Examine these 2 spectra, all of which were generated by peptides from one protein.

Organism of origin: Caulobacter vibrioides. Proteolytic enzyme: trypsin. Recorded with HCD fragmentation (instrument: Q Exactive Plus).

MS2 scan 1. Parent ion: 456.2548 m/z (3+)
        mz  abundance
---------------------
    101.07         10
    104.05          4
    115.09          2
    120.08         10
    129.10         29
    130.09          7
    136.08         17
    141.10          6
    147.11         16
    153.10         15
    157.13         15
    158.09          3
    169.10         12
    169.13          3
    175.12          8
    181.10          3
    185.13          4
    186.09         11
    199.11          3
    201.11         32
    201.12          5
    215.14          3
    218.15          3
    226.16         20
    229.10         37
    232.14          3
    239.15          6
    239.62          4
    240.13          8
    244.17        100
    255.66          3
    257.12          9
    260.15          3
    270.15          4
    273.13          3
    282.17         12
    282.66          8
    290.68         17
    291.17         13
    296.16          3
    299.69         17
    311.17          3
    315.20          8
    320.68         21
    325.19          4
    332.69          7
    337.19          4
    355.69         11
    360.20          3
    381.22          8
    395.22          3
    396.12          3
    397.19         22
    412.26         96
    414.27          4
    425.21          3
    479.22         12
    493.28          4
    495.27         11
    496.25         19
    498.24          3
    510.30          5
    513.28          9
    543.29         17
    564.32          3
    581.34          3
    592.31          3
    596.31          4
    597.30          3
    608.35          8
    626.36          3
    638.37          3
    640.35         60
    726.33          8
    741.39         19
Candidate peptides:
- QKANALTPMPAPK (99%)
Marked peaks:
244.17  y(2)
412.26  y(4)
640.35  y(6)
229.10  PM internal
201.11  PM-CO internal
129.10  y(1)-H2O
397.19  PMPA internal
320.68  y(6) 2+
226.16  y(2)-H2O
741.39  y(7)
496.25  b(5)-NH3
543.29  y(5)
147.11  y(1)
157.13  AL-CO internal
169.10  PA internal
495.27  b(5)-H2O
186.09  AN internal
355.69  b(7)-NH3 2+
120.08  b(2)-H2O 2+
101.07  a(1)
257.12  ANA internal
513.28  b(5)
315.20  y(3)
608.35  b(6)-H2O
240.13  b(2)-NH3
130.09  y(1)-NH3
239.15  b(2)-H2O
141.10  PA-CO internal
104.05  immonium M
185.13  AL internal
199.11  TP internal
311.17  b(3)-NH3
181.10  TP-H2O internal
425.21  b(4)-NH3
215.14  LT internal
626.36  b(6)
158.09  AN-CO internal

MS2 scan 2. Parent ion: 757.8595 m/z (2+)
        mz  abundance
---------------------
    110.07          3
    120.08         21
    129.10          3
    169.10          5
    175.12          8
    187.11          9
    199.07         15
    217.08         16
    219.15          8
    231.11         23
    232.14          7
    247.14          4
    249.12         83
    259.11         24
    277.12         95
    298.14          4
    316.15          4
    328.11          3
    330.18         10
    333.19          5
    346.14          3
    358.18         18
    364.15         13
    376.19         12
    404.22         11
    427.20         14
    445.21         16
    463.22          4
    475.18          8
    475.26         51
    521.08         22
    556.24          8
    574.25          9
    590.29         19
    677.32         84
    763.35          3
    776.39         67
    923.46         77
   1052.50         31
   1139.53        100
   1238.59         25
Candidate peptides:
- EFVSEFVSDAATGR (99%)
Marked peaks:
1139.53  y(11)
277.12  b(2)
677.32  y(7)
249.12  a(2)
923.46  y(9)
776.39  y(8)
475.26  y(5)
1052.50  y(10)
1238.59  y(12)
259.11  b(2)-H2O
120.08  immonium F
590.29  y(6)
358.18  b(3)-H2O
445.21  b(4)-H2O
217.08  SE internal
199.07  SE-H2O internal
364.15  SEF internal
376.19  b(3)
404.22  y(4)
574.25  b(5)-H2O
187.11  VS internal
175.12  y(1)
219.15  FV-CO internal
232.14  y(2)
169.10  VS-H2O internal
333.19  y(3)
463.22  b(4)
247.14  FV internal
346.14  SEF-H2O internal

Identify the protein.
Phosphate-binding protein (CCNA_01583, A0A0H3C9T4).

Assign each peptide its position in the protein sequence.
EFVSEFVSDAATGR (298-311), QKANALTPMPAPK (333-345).

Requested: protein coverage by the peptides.
Coverage: 27 of 346 residues, 8%.